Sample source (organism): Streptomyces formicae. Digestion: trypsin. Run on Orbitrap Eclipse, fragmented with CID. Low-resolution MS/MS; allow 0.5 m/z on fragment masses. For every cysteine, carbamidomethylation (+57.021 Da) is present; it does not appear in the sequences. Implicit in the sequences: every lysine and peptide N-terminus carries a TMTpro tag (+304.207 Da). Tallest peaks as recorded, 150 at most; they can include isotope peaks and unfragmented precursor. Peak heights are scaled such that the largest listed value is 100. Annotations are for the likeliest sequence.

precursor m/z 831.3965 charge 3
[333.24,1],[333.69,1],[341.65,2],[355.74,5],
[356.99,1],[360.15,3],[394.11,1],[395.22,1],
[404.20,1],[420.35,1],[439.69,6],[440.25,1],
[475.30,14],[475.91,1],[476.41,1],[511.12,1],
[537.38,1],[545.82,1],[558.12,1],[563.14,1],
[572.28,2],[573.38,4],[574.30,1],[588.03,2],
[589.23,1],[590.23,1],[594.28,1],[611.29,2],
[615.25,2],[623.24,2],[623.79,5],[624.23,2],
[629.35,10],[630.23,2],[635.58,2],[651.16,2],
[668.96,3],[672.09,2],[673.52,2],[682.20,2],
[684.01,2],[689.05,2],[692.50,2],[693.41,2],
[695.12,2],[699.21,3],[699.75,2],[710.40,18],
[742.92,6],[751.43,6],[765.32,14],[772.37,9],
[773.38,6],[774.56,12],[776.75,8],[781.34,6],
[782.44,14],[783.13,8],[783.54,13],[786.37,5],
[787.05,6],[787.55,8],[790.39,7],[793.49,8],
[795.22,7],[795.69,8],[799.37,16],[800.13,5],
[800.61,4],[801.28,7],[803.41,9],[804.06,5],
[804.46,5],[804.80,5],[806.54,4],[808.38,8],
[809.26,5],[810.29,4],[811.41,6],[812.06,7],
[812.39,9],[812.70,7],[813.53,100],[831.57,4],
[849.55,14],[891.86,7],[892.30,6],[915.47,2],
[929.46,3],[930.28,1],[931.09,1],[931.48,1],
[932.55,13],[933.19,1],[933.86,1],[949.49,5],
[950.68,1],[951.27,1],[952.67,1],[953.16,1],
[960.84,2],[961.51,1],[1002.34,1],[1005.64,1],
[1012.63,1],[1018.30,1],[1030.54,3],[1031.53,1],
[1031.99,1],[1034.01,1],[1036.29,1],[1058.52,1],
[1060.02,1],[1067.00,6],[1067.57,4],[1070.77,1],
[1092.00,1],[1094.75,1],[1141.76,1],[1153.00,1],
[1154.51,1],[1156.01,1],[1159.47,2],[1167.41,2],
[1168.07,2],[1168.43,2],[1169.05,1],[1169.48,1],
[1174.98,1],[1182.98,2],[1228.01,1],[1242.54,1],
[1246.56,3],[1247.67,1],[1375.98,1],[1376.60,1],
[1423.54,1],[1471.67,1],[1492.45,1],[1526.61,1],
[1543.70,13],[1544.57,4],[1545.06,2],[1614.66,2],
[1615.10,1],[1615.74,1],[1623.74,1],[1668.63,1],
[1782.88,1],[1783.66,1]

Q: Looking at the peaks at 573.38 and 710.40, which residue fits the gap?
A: The gap comes to 137.02. The residue that fits is histidine (H), residue mass 137.06.

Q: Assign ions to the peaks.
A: 360.15 = y3 +GRQ, 475.30 = y4 +D, 629.35 = y6 +GP, 929.46 = y9 +GQD, 1030.54 = y10 +T, 1159.47 = y11 +E, 1543.70 = y15, 772.37 = y15^2, 891.86 = y18^2 +PAA, 573.38 = b3 +GPN, 710.40 = b4 +H, 355.74 = b4^2, 949.49 = b7 +PAA, 782.44 = b13^2, 1067.00 = b19^2, 790.39 = b5-17, 932.55 = b16^2 or b7-17, 574.30 = b3 iso1, 630.23 = y6 iso1, 930.28 = y9 iso1, 950.68 = b7 iso1, 1031.53 = y10 iso1, 1544.57 = y15 iso1

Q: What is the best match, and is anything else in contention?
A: GPNHPAAPAESETGQDGPDGRQ
Probability: 0.99

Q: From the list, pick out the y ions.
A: y3, y4, y6, y9, y10, y11, y15 and y18.

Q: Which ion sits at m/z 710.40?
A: The ion observed at m/z 710.40 is b4. It represents the first 4 residues (GPNH), charge 1+.

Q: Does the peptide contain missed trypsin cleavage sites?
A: 1 skipped, after R21.

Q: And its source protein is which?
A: Putative membrane protein (KY5_5896, A0A291QHF3), residues 404 to 425.